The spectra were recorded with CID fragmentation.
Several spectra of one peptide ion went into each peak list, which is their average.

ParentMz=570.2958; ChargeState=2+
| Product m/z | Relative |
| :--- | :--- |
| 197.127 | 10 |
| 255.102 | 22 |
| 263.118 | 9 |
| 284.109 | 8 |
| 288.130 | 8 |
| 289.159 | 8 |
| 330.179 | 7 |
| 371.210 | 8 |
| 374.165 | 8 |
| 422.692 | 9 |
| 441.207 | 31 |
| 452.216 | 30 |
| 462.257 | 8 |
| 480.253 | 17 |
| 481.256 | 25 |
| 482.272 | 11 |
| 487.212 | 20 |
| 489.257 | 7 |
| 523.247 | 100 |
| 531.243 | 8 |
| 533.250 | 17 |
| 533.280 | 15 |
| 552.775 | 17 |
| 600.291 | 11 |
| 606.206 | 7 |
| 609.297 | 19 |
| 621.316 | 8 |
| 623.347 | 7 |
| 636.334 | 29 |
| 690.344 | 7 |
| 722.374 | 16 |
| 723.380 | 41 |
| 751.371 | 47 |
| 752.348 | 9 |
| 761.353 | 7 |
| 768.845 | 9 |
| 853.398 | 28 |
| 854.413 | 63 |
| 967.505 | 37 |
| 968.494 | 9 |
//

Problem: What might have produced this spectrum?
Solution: QLFDIAYNR
ID confidence: very strong, 99%

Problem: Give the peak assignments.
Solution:
mz,ion
289.159,y2
371.210,b3-H2O
441.207,y7-NH3²⁺
452.216,y3
487.212,b4-NH3
489.257,internal LFDI
523.247,y4
600.291,b5-NH3
636.334,y5
751.371,y6

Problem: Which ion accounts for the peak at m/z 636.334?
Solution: m/z: 636.334 | Ion: y5 | Description: the last 5 residues (IAYNR), charge 1+